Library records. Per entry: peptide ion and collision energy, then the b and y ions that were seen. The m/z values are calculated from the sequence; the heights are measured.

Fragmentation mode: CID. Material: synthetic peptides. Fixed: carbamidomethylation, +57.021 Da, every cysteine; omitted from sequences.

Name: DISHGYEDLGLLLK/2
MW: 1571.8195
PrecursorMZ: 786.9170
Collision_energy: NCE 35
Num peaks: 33
260.197 80 y2
316.150 40 b3
373.281 90 y3
401.672 10 b7(2+)
453.209 100 b4
459.185 10 b8(2+)
486.365 40 y4
510.231 120 b5
515.727 10 b9(2+)
532.305 10 y9(2+)
543.386 130 y5
544.238 80 b10(2+)
560.816 20 y10(2+)
600.780 80 b11(2+)
629.346 569 y11(2+)
656.471 699 y6
657.322 230 b12(2+)
673.294 979 b6
713.864 50 b13(2+)
729.404 320 y13(2+)
771.497 190 y7
802.337 100 b7
900.540 250 y8
917.364 440 b8
1030.448 120 b9
1063.603 300 y9
1087.469 170 b10
1120.625 999 y10
1200.553 270 b11
1257.684 100 y11
1313.637 270 b12
1344.716 70 y12
1426.721 150 b13

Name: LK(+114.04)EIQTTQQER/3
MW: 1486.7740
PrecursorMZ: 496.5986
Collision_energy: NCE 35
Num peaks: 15
304.162 20 y2
331.167 30 y5(2+)
363.711 40 b5(2+)
381.691 30 y6(2+)
414.235 20 b6(2+)
432.220 40 y3
464.759 20 b7(2+)
485.272 999 b3
528.788 20 b8(2+)
560.279 80 y4
592.817 10 b9(2+)
598.356 20 b4
661.326 30 y5
726.414 20 b5
762.374 40 y6

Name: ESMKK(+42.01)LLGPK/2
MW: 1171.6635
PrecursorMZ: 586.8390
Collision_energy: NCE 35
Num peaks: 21
217.082 20 b2
244.166 120 y2
301.187 629 y3
348.122 20 b3
413.281 270 y7(2+)
414.271 320 y4
465.260 20 b8(2+)
476.217 30 b4
478.802 609 y8(2+)
513.786 80 b9(2+)
522.318 729 y9(2+)
527.355 519 y5
646.323 80 b5
697.461 999 y6
759.407 110 b6
825.556 400 y7
872.491 220 b7
929.512 100 b8
956.596 130 y8
1026.565 100 b9
1043.628 180 y9

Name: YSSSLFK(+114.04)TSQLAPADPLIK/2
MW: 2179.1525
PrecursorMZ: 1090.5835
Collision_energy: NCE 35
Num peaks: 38
425.167 10 b4
470.334 559 y4
538.251 10 b5
585.361 40 y5
622.301 10 b10(2+)
656.398 20 y6
685.319 20 b6
714.362 30 b12(2+)
748.428 20 y13(2+)
753.451 999 y7
762.888 10 b13(2+)
798.407 10 b14(2+)
821.962 50 y14(2+)
824.488 420 y8
855.920 10 b15(2+)
878.504 30 y15(2+)
904.447 20 b16(2+)
922.020 20 y16(2+)
927.457 160 b7
937.572 180 y9
960.989 30 b17(2+)
965.536 20 y17(2+)
1009.052 60 y18(2+)
1017.531 60 b18(2+)
1028.505 120 b8
1065.630 60 y10
1115.537 30 b9
1152.662 180 y11
1243.595 70 b10
1253.710 300 y12
1356.679 290 b11
1427.717 749 b12
1495.848 130 y13
1524.769 10 b13
1595.806 60 b14
1642.916 80 y14
1710.833 340 b15
1920.970 20 b17

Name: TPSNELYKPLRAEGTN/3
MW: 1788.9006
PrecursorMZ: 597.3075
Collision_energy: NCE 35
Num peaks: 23
199.108 102 b2
420.173 41 y4
429.227 326 y8(2+)
493.275 143 y9(2+)
529.225 61 b5
574.807 82 y10(2+)
631.349 122 y11(2+)
642.309 61 b6
647.311 41 y6
650.356 20 b11(2+)
685.875 41 b12(2+)
695.870 82 y12(2+)
750.396 82 b13(2+)
752.891 143 y13(2+)
760.395 41 y7
778.907 204 b14(2+)
796.407 999 y14(2+)
805.373 122 b7
829.431 469 b15(2+)
844.934 551 y15(2+)
857.448 612 y8
933.468 82 b8
985.543 20 y9

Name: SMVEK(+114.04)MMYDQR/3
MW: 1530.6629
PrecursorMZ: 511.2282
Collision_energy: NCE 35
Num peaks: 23
219.080 100 b2
291.138 40 y4(2+)
303.178 80 y2
318.148 40 b3
356.658 60 y5(2+)
410.688 10 b6(2+)
418.204 90 y3
422.178 30 y6(2+)
447.191 40 b4
476.208 120 b7(2+)
543.247 60 y7(2+)
557.740 80 b8(2+)
581.268 260 y4
607.768 110 y8(2+)
615.254 60 b9(2+)
657.302 999 y9(2+)
679.283 20 b10(2+)
689.329 20 b5
712.308 70 y5
722.823 20 y10(2+)
820.369 50 b6
843.349 10 y6
951.410 20 b7

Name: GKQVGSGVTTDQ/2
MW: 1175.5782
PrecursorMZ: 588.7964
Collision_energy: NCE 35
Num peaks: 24
186.124 67 b2
262.103 278 y2
314.182 55 b3
357.201 22 b8(2+)
363.151 189 y3
407.725 22 b9(2+)
413.251 644 b4
458.248 33 b10(2+)
464.199 677 y4
470.272 244 b5
515.762 500 b11(2+)
557.304 577 b6
560.286 78 y11(2+)
563.267 300 y5
614.326 89 b7
620.289 255 y6
707.321 255 y7
713.394 833 b8
764.342 999 y8
814.442 366 b9
863.411 200 y9
915.489 322 b10
991.469 166 y10
1030.516 899 b11

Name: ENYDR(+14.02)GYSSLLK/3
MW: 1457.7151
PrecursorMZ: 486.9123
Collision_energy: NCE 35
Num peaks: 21
147.113 20 y1
230.660 10 y4(2+)
244.093 20 b2
260.197 50 y2
274.176 90 y5(2+)
346.654 10 b5(2+)
355.708 80 y6(2+)
373.281 60 y3
375.164 30 b6(2+)
384.219 70 y7(2+)
456.696 20 b7(2+)
460.313 240 y4
469.277 999 y8(2+)
526.790 480 y9(2+)
547.345 999 y5
600.270 10 b10(2+)
608.322 629 y10(2+)
656.812 30 b11(2+)
665.344 90 y11(2+)
710.408 100 y6
767.430 110 y7

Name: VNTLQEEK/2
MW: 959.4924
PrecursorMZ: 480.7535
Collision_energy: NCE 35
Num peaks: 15
147.113 91 y1
214.119 409 b2
276.155 227 y2
315.166 227 b3
374.198 136 y6(2+)
405.198 136 y3
428.250 182 b4
431.219 136 y7(2+)
533.257 227 y4
556.309 91 b5
646.341 318 y5
685.352 227 b6
747.388 999 y6
814.394 91 b7
861.431 136 y7

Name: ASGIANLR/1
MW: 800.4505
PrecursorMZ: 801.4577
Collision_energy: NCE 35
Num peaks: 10
288.203 325 y2
329.182 349 b4
400.219 232 b5
402.246 349 y3
473.283 465 y4
514.262 418 b6
586.367 93 y5
627.346 697 b7
643.389 999 y6
730.421 209 y7

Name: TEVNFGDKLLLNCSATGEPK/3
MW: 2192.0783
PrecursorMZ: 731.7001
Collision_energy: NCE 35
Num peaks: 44
231.098 150 b2
244.166 220 y2
330.166 70 b3
345.177 20 y7(2+)
373.208 80 y3
425.192 50 y8(2+)
430.230 130 y4
444.209 80 b4
446.214 20 b8(2+)
482.214 160 y9(2+)
502.756 80 b9(2+)
531.277 210 y5
538.756 230 y10(2+)
559.298 210 b10(2+)
591.277 160 b5
595.298 120 y11(2+)
602.314 230 y6
615.840 280 b11(2+)
648.299 40 b6
651.840 20 y12(2+)
672.862 220 b12(2+)
689.346 450 y7
715.887 190 y13(2+)
752.877 210 b13(2+)
763.326 70 b7
773.401 20 y14(2+)
801.911 529 y15(2+)
831.911 50 b15(2+)
849.377 370 y8
875.446 270 y16(2+)
882.435 90 b16(2+)
891.421 110 b8
910.946 160 b17(2+)
932.467 779 y17(2+)
963.420 470 y9
975.467 959 b18(2+)
982.001 999 y18(2+)
1004.505 160 b9
1023.994 40 b19(2+)
1076.504 150 y10
1117.589 250 b10
1189.588 30 y11
1230.673 130 b11
1344.716 20 b12